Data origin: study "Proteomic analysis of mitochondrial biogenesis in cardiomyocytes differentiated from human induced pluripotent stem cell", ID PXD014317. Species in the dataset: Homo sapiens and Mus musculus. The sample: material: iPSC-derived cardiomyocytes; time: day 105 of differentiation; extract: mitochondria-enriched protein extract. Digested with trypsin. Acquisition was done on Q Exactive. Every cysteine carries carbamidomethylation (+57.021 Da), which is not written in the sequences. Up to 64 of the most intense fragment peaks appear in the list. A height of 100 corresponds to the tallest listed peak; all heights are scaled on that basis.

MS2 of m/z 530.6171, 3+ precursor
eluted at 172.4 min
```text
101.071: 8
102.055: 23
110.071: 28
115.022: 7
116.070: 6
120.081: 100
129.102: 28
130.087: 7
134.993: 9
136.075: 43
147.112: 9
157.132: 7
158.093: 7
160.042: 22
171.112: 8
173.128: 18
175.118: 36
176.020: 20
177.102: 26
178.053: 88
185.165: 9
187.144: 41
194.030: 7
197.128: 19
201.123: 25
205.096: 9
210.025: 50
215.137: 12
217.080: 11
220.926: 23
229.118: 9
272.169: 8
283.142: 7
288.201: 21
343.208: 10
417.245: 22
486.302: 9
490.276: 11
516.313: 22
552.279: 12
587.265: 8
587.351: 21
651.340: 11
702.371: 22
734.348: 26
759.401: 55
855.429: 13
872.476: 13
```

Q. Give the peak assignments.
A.
mz,ion
102.055,Imm-E
158.093,y1-NH3
173.128,a2
175.118,y1
201.123,b2
288.201,y2
417.245,y3
516.313,y4
587.265,b6-H2O
587.351,y5
702.371,y6
759.401,y7
872.476,y8

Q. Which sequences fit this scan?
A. LSDTSTLIGDAVELR - 99%

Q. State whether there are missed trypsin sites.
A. It has none.

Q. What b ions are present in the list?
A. b2.

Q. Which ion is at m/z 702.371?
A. It is y6 at m/z 702.371: the last 6 residues (DAVELR), charge 1+.